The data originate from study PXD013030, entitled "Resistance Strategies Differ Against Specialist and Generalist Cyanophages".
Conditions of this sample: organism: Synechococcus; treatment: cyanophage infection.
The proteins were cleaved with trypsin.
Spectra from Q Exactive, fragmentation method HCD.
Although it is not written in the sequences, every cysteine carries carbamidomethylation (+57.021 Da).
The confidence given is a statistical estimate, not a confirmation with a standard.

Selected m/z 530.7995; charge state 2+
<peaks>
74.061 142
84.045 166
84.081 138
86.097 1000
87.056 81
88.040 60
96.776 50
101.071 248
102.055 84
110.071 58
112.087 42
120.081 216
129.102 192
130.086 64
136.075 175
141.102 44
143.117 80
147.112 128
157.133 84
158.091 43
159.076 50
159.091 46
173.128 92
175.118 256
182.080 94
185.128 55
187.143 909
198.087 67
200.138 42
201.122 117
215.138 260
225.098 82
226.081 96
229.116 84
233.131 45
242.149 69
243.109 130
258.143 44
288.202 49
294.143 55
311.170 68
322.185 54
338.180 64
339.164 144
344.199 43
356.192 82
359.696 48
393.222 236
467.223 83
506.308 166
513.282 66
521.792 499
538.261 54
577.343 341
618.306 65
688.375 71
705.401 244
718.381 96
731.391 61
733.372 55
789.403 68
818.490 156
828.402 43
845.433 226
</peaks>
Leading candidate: QNLQAIAFR (near certain)
Modified residues: none
Molecular formula: C47H77N15O13
Theoretical neutral mass: 1059.5825 Da
Precursor mass error: +1.8 ppm
Bonds covered: 7 of 8
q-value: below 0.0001
Measured neutral mass: 1059.584 Da
Peak identities: 84.045 (immonium Q-NH3) | 86.097 (immonium L/I) | 87.056 (immonium N) | 101.071 (a1) | 112.087 (immonium R-NH3) | 120.081 (immonium F) | 157.133 (int. AI-CO) | 158.091 (y1-NH3) | 175.118 (y1) | 185.128 (int. AI) | 225.098 (b2-H2O) | 226.081 (b2-NH3) | 242.149 (int. LQ) | 243.109 (b2) | 322.185 (y2) | 338.180 (b3-H2O) | 339.164 (b3-NH3) | 356.192 (b3) | 393.222 (y3) | 467.223 (b4-NH3) | 506.308 (y4) | 521.792 (parent-H2O(2+)) | 538.261 (b5-NH3) | 577.343 (y5) | 688.375 (y6-NH3) | 705.401 (y6) | 818.490 (y7)